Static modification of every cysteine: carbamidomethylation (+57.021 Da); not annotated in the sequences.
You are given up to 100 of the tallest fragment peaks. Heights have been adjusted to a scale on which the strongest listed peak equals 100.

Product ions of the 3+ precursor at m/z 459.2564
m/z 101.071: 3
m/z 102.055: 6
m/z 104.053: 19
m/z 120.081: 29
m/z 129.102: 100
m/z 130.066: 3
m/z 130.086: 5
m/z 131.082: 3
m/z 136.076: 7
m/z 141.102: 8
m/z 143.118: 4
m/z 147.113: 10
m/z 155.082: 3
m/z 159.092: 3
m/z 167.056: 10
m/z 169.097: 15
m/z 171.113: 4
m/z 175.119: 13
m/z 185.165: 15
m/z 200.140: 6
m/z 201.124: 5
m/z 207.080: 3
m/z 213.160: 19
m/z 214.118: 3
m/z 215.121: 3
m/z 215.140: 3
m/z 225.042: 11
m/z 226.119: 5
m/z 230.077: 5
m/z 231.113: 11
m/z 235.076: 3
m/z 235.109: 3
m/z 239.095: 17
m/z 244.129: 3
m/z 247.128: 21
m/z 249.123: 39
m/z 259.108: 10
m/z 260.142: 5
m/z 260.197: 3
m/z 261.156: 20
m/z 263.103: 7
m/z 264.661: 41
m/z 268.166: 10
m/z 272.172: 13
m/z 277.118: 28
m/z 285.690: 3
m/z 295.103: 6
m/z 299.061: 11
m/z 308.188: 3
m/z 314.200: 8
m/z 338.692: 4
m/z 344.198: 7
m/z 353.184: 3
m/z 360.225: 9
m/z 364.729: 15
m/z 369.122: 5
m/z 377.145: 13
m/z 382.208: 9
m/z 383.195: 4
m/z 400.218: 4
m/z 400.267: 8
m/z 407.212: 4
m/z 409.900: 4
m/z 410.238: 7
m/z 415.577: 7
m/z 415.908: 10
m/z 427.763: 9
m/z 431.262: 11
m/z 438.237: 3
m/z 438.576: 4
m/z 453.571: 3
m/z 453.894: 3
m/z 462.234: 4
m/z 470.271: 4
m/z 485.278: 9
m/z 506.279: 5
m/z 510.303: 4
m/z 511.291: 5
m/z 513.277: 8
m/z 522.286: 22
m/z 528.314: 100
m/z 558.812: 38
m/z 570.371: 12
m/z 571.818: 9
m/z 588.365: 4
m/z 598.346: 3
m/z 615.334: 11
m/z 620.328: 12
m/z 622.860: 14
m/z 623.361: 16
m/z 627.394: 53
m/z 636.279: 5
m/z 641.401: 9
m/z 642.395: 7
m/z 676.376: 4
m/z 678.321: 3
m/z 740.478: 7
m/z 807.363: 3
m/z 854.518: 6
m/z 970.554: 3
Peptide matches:
#1 MKFDNIGGLKPR | very strong, 99%
Mods: none | Molecular formula: C61H102N18O16S | Explained intensity: 27% | Cleavages seen: 10 of 11 | Protein match: Mce related family protein (C7S16_3989, A0AAW9D3J0) | Measured neutral mass: 1374.747 Da
Marked peaks: y1 = 175.12 | y2 = 272.17 | y3 = 400.27 | y5 = 570.37 | y5++ = 285.69 | y6 = 627.39 | y6++ = 314.20 | y7 = 740.48 | y8 = 854.52 | y8++ = 427.76 | y9++ = 485.28 | y10++ = 558.81 | y11++ = 622.86 | y11+++ = 415.58 | b2 = 260.14 | b3 = 407.21 | b5 = 636.28 | internal FDN = 377.15 | imm(M) = 104.05 | imm(F) = 120.08 | y11+++ 13C = 415.91 | y11++ 13C = 623.36

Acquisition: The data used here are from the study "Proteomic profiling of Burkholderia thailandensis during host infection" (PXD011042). Species in the dataset: Homo sapiens and Burkholderia thailandensis. Click reaction with biotin-alkyne and streptavidin enrichment; short SDS-PAGE lane cut into 10 bands, in-gel trypsin digestion; nanoLC C18 coupled to Q Exactive, data-dependent top-15, label-free spectral counting. Sample conditions: extract: total lysate (input); fraction: gel band 9. Cleavage enzyme: trypsin. The mass spectrometer was Q Exactive.